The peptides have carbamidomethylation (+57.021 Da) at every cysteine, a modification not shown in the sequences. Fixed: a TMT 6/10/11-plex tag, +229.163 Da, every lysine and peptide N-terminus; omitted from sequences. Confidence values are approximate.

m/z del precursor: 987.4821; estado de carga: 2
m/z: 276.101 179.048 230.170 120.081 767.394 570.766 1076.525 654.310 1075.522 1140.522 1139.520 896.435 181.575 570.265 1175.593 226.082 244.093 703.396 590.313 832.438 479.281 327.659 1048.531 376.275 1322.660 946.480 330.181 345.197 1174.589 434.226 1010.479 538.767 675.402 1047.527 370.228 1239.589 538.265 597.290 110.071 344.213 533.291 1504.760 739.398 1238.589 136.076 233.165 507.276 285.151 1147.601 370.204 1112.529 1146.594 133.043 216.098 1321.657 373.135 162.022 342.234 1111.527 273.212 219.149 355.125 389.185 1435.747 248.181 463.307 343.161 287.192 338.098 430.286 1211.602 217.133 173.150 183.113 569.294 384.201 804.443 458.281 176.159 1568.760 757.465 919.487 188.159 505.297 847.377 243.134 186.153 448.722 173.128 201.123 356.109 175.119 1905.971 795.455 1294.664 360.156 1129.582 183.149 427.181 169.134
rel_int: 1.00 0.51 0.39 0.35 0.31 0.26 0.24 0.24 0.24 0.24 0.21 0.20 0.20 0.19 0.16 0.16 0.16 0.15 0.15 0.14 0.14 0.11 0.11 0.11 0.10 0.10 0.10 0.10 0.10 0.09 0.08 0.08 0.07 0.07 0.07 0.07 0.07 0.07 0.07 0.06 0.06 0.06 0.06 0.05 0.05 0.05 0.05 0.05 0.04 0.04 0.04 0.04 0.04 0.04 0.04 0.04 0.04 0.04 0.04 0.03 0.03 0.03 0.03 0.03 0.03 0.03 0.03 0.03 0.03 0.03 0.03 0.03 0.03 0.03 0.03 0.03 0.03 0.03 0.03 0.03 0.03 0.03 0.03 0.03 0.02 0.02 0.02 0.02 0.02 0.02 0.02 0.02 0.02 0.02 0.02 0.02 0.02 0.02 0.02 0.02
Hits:
1. GM[+15.9949]YGIENEVFLSLPC 0.99
Precursor error: +1.0 ppm
Bond coverage: 12 of 14
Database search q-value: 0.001
Protein's organism: Mus musculus
Explained peaks: imm. F 120.081, imm. C(cam) 133.043, imm. Y 136.076, y1 179.048, tag ion 230.170, y2 276.101, b1 287.192, internal NEV 343.161, internal ENE-H2O 355.125, b2-CH4SO 370.228, internal ENE 373.135, y3 389.185, b2 434.226, b3-CH4SO 533.291, a3 569.294, b4-CH4SO 590.313, b3 597.290, b4 654.310, b5-CH4SO 703.396, a5 739.398, b5 767.394, b6-CH4SO 832.438, b6 896.435, b7-CH4SO 946.480, b7 1010.479, b8-CH4SO 1075.522, b8-CH4SO isotope 1076.525, a8 1111.527, a8 isotope 1112.529, b8 1139.520, b8 isotope 1140.522, b9-CH4SO 1174.589, b9 1238.589, b9 isotope 1239.589, b10-CH4SO 1321.657, b12-NH3 1568.760

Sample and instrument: organism=Mus musculus. The sample: strain: C57BL/6J background; material: hippocampus; time: postnatal day 20; extract: total proteome (phospho-enrichment flow-through), high-pH reversed-phase fraction; tmt mix: 5 control and 5 Ndr1/2 double knockout hippocampi; fraction: high-pH fraction 4. Peptides were generated by digestion with trypsin. Run on Orbitrap Eclipse, fragmented with HCD.